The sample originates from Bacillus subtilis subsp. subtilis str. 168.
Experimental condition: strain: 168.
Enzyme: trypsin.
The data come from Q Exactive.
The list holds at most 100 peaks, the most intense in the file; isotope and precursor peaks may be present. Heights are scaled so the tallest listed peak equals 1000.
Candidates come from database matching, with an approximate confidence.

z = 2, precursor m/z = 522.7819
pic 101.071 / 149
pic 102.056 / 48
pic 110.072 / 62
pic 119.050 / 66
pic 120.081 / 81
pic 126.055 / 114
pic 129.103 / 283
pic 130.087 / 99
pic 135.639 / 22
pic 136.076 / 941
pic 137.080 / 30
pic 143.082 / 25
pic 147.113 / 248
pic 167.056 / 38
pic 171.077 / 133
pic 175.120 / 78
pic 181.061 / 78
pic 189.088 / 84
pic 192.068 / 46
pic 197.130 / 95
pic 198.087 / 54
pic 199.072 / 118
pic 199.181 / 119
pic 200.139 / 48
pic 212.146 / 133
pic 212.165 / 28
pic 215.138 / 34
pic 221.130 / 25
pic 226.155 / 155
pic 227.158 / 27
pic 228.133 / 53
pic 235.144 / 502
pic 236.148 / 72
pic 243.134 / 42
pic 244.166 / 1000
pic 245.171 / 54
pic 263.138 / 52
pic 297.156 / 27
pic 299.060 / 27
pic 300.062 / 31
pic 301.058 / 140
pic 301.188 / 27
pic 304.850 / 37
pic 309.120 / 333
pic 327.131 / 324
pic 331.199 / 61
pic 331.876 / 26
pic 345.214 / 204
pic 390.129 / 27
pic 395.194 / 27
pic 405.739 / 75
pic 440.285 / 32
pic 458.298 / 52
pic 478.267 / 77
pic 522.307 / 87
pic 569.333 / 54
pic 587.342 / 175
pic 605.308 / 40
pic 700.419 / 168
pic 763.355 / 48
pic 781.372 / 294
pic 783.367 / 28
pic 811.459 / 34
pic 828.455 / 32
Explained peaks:
  147.113 y1+
  244.166 y2+
  345.214 y3+
  458.298 y4+
  587.342 y5+
  700.419 y6+
  129.103 y1-H2O+
  130.087 y1-NH3+
  226.155 y2-H2O+
  440.285 y4-H2O+
  569.333 y5-H2O+
  811.459 y7-NH3+
  405.739 y7-H2O++
  199.072 b2-H2O+
  327.131 b3-H2O+
  102.056 a1+
  189.088 a2+
  101.071 imm Q
  227.158 y2-H2O+ isotope
  245.171 y2+ isotope
Best candidate: ESQLELTPK, probability 99%
Modified residues: none
Monoisotopic mass: 1043.5499 Da
Error: -0.6 ppm
Matched intensity: 44%
Bond coverage: 6 of 8
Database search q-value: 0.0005
Species: Bacillus subtilis
Neutral mass: 1043.549 Da